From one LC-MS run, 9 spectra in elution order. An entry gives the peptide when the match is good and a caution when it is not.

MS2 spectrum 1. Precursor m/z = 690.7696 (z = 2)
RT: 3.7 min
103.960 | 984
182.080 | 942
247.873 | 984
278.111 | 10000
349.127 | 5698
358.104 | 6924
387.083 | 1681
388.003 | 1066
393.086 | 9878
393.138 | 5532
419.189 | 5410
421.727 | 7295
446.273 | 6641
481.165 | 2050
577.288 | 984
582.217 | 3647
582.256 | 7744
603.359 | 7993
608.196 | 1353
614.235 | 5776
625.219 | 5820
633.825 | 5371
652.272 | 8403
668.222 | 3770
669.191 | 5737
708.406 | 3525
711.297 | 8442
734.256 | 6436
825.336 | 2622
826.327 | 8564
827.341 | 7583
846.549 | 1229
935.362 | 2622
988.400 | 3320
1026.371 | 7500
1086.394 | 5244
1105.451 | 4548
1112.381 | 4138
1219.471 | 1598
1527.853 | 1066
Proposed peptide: YNDYNEYEDR, probability 0.99
Precursor error: -1.4 ppm
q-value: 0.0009
Precursor neutral mass: 1379.525 Da
Specificity: one end was not made by the enzyme
What each peak is: b2 278.111, b3 393.138, y3 419.189, y4 582.256, y5 711.297, y6 825.336, y7 988.400, y8-NH3 1086.394

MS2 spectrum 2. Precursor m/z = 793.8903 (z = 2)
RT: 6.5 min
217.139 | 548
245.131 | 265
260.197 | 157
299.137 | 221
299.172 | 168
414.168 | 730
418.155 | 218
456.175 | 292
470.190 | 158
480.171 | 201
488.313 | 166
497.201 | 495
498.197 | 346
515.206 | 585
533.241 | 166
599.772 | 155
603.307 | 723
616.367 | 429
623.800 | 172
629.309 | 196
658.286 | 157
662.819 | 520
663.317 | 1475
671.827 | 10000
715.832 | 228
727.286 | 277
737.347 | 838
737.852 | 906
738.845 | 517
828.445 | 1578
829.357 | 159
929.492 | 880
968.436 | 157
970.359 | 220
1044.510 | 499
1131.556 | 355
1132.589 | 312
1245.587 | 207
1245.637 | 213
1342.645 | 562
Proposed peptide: IMPNSDTPDQDLLK, probability 0.99
Precursor error: +0.2 ppm
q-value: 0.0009
Precursor neutral mass: 1585.766 Da
Specificity: one end was not made by the enzyme
What each peak is: a2 217.139, b2 245.131, y2 260.197, int(PNS) 299.137, int(NSDT) 418.155, int(PDQD) 456.175, y4 488.313, int(PNSDT) 515.206, y5 616.367, b6 658.286, y12-H2O 2+ 662.819, y12-NH3 2+ 663.317, y12 2+ 671.827, y13 2+ 737.347, y13 2+ isotope 737.852, y7 828.445, y8 929.492, y9 1044.510, y10 1131.556, y11 1245.587, y12 1342.645

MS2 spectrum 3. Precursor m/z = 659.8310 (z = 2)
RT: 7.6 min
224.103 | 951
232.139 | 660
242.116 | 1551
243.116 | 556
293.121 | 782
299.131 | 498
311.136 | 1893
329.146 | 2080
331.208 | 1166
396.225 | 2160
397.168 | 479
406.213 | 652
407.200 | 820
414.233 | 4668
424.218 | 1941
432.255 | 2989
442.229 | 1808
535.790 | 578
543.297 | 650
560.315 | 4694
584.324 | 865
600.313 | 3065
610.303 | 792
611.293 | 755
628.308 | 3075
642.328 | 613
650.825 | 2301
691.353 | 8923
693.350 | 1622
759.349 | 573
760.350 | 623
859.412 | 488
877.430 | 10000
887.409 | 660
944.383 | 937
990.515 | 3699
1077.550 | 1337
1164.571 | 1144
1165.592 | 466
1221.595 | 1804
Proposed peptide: PGSSLWMQTVGR, probability 0.99
Precursor error: -1.9 ppm
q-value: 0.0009
Precursor neutral mass: 1317.647 Da
Specificity: one end was not made by the enzyme
What each peak is: b3-H2O 224.103, y2 232.139, b3 242.116, b4-H2O 311.136, b4 329.146, y3 331.208, a5 414.233, b5-H2O 424.218, y4 432.255, b5 442.229, y5 560.315, a6 600.313, b6-H2O 610.303, b6 628.308, precursor-H2O 2+ 650.825, y6 691.353, b7 759.349, y7-H2O 859.412, y7 877.430, b8 887.409, y8 990.515, y9 1077.550, y10 1164.571, y11 1221.595

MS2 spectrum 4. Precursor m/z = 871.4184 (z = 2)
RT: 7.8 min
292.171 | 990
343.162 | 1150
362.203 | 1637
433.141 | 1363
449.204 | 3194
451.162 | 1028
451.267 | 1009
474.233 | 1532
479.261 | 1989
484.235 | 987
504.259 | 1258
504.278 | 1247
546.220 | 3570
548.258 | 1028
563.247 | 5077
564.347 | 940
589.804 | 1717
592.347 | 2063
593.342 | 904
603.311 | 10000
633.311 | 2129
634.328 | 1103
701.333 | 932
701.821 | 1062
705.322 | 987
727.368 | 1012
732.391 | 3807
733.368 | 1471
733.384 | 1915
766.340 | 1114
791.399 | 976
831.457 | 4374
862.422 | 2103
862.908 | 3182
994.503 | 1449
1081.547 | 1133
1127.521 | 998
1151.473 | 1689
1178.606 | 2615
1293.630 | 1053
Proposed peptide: YGLDN(deam)PSYVVEAAAGSK, probability 0.70 or YGLDNPSYVVEAAAGSK selected as M+1, probability 0.25
A deamidated peptide is hard to tell from a heavier isotope of the unmodified one.
Precursor neutral mass: 1740.822 Da
What each peak is, assuming the first: int(EAAA) 343.162, y4 362.203, b4 449.204, y6 504.278, b5-H2O 546.220, y12 2+ 589.804, y7 633.311, y8 732.391, y9 831.457, precursor-H2O 2+ 862.422, precursor-NH3 2+ 862.908, y10 994.503, y11 1081.547, y12 1178.606, y13 1293.630

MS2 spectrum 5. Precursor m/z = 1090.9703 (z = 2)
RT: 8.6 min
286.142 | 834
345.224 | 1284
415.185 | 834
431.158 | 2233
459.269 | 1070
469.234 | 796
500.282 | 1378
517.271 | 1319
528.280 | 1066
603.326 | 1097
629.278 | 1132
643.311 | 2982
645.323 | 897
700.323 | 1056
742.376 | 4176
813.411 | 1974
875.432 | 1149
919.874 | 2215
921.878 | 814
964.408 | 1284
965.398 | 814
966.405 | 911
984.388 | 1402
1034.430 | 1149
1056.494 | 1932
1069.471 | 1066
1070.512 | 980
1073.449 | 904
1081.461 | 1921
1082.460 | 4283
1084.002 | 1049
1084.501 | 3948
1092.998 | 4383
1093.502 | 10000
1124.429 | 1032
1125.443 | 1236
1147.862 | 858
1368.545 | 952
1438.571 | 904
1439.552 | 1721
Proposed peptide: IVEWDVANEC(cam)MDDSGN(deam)GLR, probability 0.50 or IVEWDVANEC(cam)MDDSGNGLR selected as M+1, probability 0.30
A deamidated peptide is hard to tell from a heavier isotope of the unmodified one.
Precursor neutral mass: 2179.926 Da
What each peak is, assuming the first: int(DVA) 286.142, y3 345.224, int(EWD) 431.158, y5 517.271, b4 528.280, b5 643.311, b6 742.376, b7 813.411, y9 965.398, y9 isotope 966.405, y18 2+ 1034.430, b9 1056.494, precursor-NH3 2+ 1082.460, y10 1125.443, y13 1439.552

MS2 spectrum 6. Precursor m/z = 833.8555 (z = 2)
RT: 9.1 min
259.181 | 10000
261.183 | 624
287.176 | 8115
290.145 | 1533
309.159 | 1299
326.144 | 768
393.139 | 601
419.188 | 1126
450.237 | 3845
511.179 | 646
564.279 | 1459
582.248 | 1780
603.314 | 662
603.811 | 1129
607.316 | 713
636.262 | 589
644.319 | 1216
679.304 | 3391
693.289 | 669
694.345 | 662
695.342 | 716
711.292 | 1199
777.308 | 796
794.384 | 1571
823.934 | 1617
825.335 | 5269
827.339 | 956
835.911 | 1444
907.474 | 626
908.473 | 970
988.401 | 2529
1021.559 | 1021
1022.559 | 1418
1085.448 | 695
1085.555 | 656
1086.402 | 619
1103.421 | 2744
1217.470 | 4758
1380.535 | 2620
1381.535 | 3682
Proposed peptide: (+26)-LFYNDYNEYEDR, probability 0.90
Precursor error: +1.0 ppm
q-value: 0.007
Precursor neutral mass: 1665.696 Da
What each peak is: a2 259.181, b2 287.176, y2 290.145, int(YND) 393.139, y3 419.188, b3 450.237, b4 564.279, y4 582.248, b5 679.304, y5-H2O 693.289, y5 711.292, y6 825.335, y7 988.401, b8 1085.448, y8-NH3 1086.402, y8 1103.421, y9 1217.470, y10 1380.535, y10 isotope 1381.535

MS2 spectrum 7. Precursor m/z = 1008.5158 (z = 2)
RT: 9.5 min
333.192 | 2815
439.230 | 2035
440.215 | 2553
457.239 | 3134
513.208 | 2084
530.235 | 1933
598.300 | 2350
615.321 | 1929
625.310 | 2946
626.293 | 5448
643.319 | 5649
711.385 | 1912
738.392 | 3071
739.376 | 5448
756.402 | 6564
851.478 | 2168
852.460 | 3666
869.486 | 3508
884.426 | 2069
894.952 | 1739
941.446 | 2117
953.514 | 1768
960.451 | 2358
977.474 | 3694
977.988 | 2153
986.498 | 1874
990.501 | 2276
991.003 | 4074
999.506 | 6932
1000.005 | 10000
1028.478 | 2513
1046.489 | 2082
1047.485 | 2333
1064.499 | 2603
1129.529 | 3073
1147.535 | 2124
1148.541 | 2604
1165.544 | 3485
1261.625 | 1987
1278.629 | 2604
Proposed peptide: INTQWLLTS(-h2o)GTTEANAWK, probability 0.20 or INTQWLLT(-h2o)SGTTEANAWK, probability 0.10
Localization is not certain.
Precursor neutral mass: 2015.017 Da
What each peak is, assuming the first: y2 333.192, b4-H2O 439.230, b4-NH3 440.215, b4 457.239, int(NTQW) 530.235, a5 615.321, b5-H2O 625.310, b5-NH3 626.293, b5 643.319, b6-H2O 738.392, b6-NH3 739.376, b6 756.402, b7-H2O 851.478, b7-NH3 852.460, b7 869.486, y16 2+ 894.952, b8-NH3 953.514, y9 977.474, precursor-H2O 2+ 999.506, precursor-NH3 2+ 1000.005, y10-H2O 1028.478, y10 1046.489, y10 isotope 1047.485, y11-H2O 1129.529, y11 1147.535, y11 isotope 1148.541

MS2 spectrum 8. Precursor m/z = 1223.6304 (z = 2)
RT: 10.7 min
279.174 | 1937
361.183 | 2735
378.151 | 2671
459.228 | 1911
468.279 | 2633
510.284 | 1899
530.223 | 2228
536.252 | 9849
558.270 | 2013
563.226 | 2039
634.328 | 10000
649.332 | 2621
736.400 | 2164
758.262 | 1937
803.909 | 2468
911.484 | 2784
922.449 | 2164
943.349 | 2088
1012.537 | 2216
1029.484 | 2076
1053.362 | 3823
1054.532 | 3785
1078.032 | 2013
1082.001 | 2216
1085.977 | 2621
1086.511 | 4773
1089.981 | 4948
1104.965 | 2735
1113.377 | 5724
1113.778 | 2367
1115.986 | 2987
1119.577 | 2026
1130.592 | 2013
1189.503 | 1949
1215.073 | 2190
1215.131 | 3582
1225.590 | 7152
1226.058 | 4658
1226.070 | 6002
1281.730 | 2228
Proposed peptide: GMAYIITTGSPLSVSGYLPQSFR selected as M+1, probability 0.55
Precursor neutral mass: 2445.246 Da (M+1 peak)
What each peak is: b5 536.252, y5 634.328, b6 649.332, y9 1054.532

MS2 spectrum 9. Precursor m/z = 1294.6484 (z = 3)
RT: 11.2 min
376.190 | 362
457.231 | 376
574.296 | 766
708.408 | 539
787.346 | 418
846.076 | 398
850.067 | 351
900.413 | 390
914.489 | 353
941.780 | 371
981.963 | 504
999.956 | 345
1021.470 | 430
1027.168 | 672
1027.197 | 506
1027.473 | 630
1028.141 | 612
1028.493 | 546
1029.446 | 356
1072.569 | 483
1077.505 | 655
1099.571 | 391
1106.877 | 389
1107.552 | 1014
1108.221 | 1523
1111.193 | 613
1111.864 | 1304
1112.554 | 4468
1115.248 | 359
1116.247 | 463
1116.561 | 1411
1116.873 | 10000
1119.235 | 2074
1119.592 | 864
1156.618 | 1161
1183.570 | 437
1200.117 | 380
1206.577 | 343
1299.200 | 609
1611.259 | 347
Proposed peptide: GIAVTAVNSTALADTINSAIEQGISVVC(cam)FDSDSPTSNR selected as M+1, probability 0.25
Precursor neutral mass: 3880.923 Da (M+1 peak)
What each peak is: y3 376.190, y5 574.296, b8-H2O 708.408, b10 914.489

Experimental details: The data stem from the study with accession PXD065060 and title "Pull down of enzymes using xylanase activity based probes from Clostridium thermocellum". Biological source: Acetivibrio thermocellus DSM 2360. The sample: strain: DSM 2360; material: secretome; medium: MTC medium with cellobiose. Digestion of the proteins employed trypsin. MS/MS acquired on timsTOF HT.